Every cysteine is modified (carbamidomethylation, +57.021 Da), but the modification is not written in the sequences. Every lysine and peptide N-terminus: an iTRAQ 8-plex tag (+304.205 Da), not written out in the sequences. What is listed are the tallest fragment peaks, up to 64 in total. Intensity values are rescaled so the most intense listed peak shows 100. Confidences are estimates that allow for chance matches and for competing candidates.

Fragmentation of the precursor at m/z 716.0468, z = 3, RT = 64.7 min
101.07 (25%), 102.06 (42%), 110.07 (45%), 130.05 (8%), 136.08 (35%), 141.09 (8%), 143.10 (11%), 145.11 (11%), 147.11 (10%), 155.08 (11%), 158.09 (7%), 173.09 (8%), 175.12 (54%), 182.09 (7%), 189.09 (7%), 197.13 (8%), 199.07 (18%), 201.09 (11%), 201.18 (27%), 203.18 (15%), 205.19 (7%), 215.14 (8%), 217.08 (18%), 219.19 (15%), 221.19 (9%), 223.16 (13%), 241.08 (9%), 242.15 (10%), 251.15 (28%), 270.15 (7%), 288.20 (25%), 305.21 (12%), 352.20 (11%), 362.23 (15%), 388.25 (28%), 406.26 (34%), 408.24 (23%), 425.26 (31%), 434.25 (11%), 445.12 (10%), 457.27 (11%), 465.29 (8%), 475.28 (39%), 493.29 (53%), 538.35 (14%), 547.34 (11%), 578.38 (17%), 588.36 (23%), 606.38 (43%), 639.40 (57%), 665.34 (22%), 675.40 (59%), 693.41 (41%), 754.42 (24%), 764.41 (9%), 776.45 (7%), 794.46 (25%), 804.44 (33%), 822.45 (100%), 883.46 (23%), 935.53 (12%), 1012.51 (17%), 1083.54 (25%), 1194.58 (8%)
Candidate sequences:
  TSLSEIQAEEDTLHLR (prob. 0.99)
Molecular formula: C84[13C]7H152N25[15N]O33
Calculated mass: 2145.1220 Da
Backbone bonds with an ion: 15 of 15
Protein match: Angiopoietin-like 8 (Angptl8, A0A8I6A1K9)
Position in protein: 93-108
Peak assignments: [(175.12, "y1"), (288.20, "y2"), (425.26, "y3"), (538.35, "y4"), (639.40, "y5"), (754.42, "y6"), (883.46, "y7"), (1012.51, "y8"), (1083.54, "y9"), (406.26, "b1"), (493.29, "b2"), (606.38, "b3"), (693.41, "b4"), (822.45, "b5"), (935.53, "b6"), (158.09, "y1-17"), (408.24, "y3-17"), (1194.58, "y10-17"), (475.28, "b2-18"), (588.36, "b3-18"), (675.40, "b4-18"), (804.44, "b5-18"), (465.29, "a2"), (578.38, "a3"), (794.46, "a5"), (173.09, "int AE-28"), (189.09, "int SE-28"), (197.13, "int TL-18"), (199.07, "int SE-18"), (201.09, "int AE"), (215.14, "int TL"), (217.08, "int SE"), (223.16, "int LH-28"), (242.15, "int IQ"), (251.15, "int LH"), (352.20, "int TLH"), (101.07, "immonium Q"), (102.06, "immonium E"), (110.07, "immonium H"), (305.21, "whole tag")]

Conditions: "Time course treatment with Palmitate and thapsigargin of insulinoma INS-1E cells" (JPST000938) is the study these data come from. The sample under study is from Rattus rattus. Sample details: material: INS-1E insulinoma cells; strain: INS-1E. Protein digestion was performed with trypsin. Acquired on LTQ Orbitrap Velos with HCD.